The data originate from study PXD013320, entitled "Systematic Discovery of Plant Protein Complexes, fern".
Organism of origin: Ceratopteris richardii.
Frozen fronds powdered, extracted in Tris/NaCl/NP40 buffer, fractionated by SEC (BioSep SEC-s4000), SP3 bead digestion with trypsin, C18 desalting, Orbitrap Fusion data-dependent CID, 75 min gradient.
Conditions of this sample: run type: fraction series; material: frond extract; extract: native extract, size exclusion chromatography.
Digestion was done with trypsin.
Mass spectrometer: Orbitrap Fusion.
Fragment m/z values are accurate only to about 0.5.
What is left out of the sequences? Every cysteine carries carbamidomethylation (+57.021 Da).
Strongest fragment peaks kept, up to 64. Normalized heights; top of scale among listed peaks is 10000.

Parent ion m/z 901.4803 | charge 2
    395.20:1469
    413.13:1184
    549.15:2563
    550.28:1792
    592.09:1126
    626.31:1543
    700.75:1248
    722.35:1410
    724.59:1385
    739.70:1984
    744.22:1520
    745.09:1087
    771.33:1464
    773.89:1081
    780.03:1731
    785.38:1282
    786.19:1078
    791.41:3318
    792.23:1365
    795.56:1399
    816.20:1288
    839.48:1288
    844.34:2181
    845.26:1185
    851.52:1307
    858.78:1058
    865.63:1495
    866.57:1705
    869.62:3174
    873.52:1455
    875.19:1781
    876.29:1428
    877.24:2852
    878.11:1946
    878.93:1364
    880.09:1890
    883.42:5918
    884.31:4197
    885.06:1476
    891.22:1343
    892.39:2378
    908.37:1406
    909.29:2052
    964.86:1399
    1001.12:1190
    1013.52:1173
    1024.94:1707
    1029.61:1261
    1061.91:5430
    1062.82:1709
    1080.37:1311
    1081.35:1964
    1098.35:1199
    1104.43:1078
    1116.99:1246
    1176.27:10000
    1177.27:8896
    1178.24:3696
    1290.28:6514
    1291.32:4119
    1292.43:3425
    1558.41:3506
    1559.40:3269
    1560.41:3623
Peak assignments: 908.37: y8; 1176.27: y11 +PGN; 1290.28: y12 +N; 413.13: b4; 626.31: b6 +VN; 780.03: b8 +PG; 1558.41: b15; 891.22: y8-NH3; 395.20: b4-H2O; 877.24: b9-NH3; 892.39: parent-H2O^2+; 878.11: b9-NH3 isotope; 1177.27: y11 isotope; 1291.32: y12 isotope; 1559.40: b15 isotope
Plausible peptides: {"LVTVVNPGNPSGM[+15.9949]YIPK": "confident, 99%"}
Mass error: +0.9 ppm
Cleavages seen: 6 of 16
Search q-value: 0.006
Protein: Aminotransferase class I/classII large domain-containing protein (KP509_22G058700, A0A8T2S8H6)
Organism: Ceratopteris richardii
Residues the ladder does not order: L1-V4, P7-G8, P10-I15, P16-K17